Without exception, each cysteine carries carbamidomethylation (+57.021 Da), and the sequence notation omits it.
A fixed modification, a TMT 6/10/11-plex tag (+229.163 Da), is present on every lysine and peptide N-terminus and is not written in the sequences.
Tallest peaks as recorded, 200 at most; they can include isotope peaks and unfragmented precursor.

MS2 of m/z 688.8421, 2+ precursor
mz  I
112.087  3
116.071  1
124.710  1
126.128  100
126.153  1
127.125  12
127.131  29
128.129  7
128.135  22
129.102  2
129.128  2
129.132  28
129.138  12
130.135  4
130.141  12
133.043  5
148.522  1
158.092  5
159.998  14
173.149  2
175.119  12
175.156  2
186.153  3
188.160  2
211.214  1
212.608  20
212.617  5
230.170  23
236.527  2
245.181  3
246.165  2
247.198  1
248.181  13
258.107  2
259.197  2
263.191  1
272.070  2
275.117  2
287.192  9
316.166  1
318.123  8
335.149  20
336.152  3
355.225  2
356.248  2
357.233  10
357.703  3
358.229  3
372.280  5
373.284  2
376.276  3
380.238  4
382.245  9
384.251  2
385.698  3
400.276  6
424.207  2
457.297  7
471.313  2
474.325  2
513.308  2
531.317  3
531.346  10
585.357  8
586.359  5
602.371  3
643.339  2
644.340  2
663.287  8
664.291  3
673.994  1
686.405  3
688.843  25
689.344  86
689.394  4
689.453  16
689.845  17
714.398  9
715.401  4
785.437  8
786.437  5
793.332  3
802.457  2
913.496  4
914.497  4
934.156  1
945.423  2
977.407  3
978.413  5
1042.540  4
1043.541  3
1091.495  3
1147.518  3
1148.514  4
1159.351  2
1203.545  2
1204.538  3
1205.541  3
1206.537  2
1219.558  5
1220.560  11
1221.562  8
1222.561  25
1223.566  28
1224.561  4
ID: GLGQEAQECR (99%)
Formula: C52[13C]4H94N17[15N]O20S
Mass error: -1.5 ppm
Intensity explained: 52%
Bonds covered: 9 of 9
Taxon: Synechococcus sp.
Measured neutral mass: 1375.670 Da
Residues the ladder does not order: none
Fragment ions:
112.09	Imm-R-NH3
126.13	reporter ion
127.13	reporter ion
127.13	reporter ion
128.13	reporter ion
128.14	reporter ion
129.13	reporter ion
129.13	reporter ion
129.14	reporter ion
130.14	reporter ion
130.14	reporter ion
133.04	Imm-C(cam)
158.09	y1-NH3
175.12	y1
230.17	cleaved tag
259.20	a1
287.19	b1
318.12	y2-NH3
335.15	y2
336.15	y2 M+1
372.28	a2
373.28	a2 M+1
400.28	b2
457.30	b3
585.36	b4
586.36	b4 M+1
663.29	y5
664.29	y5 M+1
686.41	a5
688.84	parent++
714.40	b5
715.40	b5 M+1
785.44	b6
786.44	b6 M+1
913.50	b7
914.50	b7 M+1
977.41	y8
1042.54	b8
1043.54	b8 M+1

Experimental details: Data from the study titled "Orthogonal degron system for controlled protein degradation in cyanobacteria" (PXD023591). Organism: Synechococcus elongatus PCC 7942 = FACHB-805. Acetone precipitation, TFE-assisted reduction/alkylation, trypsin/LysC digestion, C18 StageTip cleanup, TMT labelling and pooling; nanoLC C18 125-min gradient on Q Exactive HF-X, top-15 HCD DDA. Sample conditions: strain: PCC 7942; method: TMT labelling, nanoLC-MS/MS Q Exactive HF-X, HCD DDA; mixed conditions: uninduced, 2 h induced, 4 h induced degron system (3 replicates each). Digestion of the proteins employed trypsin.